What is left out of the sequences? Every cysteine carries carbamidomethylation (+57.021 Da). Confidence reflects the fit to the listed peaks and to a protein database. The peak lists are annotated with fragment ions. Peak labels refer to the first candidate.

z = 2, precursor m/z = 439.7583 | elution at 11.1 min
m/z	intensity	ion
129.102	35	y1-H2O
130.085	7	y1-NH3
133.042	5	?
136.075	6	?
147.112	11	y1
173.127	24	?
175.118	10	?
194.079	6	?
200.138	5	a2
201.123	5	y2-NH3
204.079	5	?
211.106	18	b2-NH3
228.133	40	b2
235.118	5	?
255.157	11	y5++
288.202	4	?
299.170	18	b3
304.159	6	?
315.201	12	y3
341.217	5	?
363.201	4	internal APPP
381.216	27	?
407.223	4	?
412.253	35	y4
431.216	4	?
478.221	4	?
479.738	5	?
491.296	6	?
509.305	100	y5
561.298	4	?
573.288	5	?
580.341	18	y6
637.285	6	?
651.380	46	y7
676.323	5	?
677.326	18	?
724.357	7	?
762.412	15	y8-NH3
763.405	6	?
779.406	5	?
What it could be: {"VQAAPPPAK": 0.99}
Molecular formula: C40H67N11O11
Monoisotopic mass: 877.5022 Da
Error: -0.1 ppm
Share of listed intensity explained: 68%
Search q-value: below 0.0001
Protein: TRansport of membrane to Cell Surface (trcs-2, Q22047)
Position in protein: 476-484
Species: Caenorhabditis elegans
Measured neutral mass: 877.502 Da
Stretches of unproven order: V1-Q2, P7-A8

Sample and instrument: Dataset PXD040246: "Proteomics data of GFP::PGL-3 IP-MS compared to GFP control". In terms of species, the sample is from Caenorhabditis elegans. Sample details: material: embryos; treatment: heat stress (26 °C); extract: GFP-Trap immunoprecipitation. The enzyme used for digestion was trypsin. MS instrument: Orbitrap Exploris 480 | fragmentation: HCD.